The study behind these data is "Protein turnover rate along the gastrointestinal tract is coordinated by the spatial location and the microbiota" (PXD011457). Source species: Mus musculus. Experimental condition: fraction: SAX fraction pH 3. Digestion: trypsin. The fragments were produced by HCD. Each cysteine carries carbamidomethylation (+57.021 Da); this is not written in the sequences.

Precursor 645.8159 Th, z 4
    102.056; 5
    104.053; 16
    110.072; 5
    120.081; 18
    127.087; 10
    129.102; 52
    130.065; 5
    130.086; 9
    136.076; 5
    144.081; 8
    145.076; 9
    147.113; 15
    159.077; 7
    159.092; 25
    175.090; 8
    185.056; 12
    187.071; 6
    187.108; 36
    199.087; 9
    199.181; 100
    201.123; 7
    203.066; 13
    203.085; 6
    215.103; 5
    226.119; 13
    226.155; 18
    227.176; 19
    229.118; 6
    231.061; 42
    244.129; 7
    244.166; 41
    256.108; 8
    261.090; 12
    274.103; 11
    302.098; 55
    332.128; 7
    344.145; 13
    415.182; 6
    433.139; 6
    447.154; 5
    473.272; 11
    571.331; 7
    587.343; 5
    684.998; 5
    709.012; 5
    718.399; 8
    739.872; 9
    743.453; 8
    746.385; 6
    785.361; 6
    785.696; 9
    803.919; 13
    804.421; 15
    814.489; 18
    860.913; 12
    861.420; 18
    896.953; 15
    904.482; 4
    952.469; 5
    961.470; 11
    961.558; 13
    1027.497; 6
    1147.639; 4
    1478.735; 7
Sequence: LLDDAMEADKSDEWFATRNKPK (high, 99%)
Mods: none; Precursor error: +0.7 ppm; Explained intensity: 77%; Cleavages seen: 12 of 21; Neutral mass: 2579.234 Da
Ion assignments:
102.056  E immonium
104.053  M immonium
120.081  F immonium
129.102  y(1)-H2O
130.086  y(1)-NH3
147.113  y(1)
159.077  DA-CO internal
159.092  W immonium
175.090  AM-CO internal
185.056  SD-H2O internal
187.071  DA internal
199.181  a(2)
201.123  LD-CO internal
203.066  SD internal
203.085  AM internal
226.155  y(2)-H2O
227.176  b(2)
229.118  LD internal
231.061  DD internal
244.129  DK internal
244.166  y(2)
261.090  ME internal
302.098  DDA internal
332.128  AME internal
344.145  LDD internal
415.182  LDDA internal
433.139  DDAM internal
447.154  DAME internal
684.998  y(17)^3
739.872  y(12)^2
743.453  y(6)
785.361  y(20)^3
785.696  y(20)^3+i
803.919  y(13)^2
804.421  y(13)^2+i
814.489  y(7)
896.953  y(15)^2
952.469  y(16)-H2O^2
961.470  y(16)^2
961.558  y(8)
1147.639  y(9)
1478.735  y(12)